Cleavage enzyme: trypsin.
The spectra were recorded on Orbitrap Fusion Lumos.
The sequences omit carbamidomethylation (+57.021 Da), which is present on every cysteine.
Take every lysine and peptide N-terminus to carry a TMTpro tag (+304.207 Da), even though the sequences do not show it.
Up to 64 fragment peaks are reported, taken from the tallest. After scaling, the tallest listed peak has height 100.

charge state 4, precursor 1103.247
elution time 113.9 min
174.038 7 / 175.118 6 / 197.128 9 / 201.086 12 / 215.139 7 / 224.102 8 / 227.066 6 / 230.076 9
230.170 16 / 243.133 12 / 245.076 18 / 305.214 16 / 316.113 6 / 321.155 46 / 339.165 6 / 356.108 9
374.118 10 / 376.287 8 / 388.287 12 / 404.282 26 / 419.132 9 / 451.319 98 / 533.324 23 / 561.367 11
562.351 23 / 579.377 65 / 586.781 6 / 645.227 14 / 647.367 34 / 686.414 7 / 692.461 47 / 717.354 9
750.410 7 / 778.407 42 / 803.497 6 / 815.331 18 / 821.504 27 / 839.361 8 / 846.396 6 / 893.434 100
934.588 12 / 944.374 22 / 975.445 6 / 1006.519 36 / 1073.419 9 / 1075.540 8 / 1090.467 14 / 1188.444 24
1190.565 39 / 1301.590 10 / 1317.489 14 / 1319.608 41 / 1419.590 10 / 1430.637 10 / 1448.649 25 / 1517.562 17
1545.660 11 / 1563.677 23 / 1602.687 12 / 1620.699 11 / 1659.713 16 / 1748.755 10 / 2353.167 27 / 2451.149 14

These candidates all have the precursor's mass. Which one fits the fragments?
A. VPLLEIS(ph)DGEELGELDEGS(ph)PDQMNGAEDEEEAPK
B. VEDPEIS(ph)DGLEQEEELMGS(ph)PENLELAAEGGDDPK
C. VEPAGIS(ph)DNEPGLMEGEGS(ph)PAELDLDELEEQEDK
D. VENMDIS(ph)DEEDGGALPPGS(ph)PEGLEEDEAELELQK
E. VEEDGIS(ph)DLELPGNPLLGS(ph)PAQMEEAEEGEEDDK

D
b and y ions matched in the spectrum: 3 for A, 3 for B, 4 for C, 12 for D and 3 for E.

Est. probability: 0.99
What each peak is:
893.434  b5
451.319  y1
579.377  y2
692.461  y3
778.407  b4
1319.608  b9-H3PO4
1190.565  b8-H3PO4
1006.519  b6
647.367  b3
821.504  y4
2353.167  y19-H3PO4
404.282  b1
1448.649  b10-H3PO4
562.351  y2-NH3
1563.677  b11-H3PO4
533.324  b2
245.076  DE internal
305.214  tag ion
645.227  PPGS(ph)PE internal
2451.149  y19
934.588  y5
201.086  EA internal
243.133  LE internal
1620.699  b12-H3PO4
561.367  y2-H2O
374.118  DEE internal
1748.755  b14-H3PO4
419.132  PPGS(ph) internal
356.108  DEE-H2O internal
230.076  DGG internal
1075.540  b7-H3PO4
376.287  a1
750.410  a4
215.139  LE-CO internal
227.066  DE-H2O internal
316.113  DEA internal
803.497  y4-H2O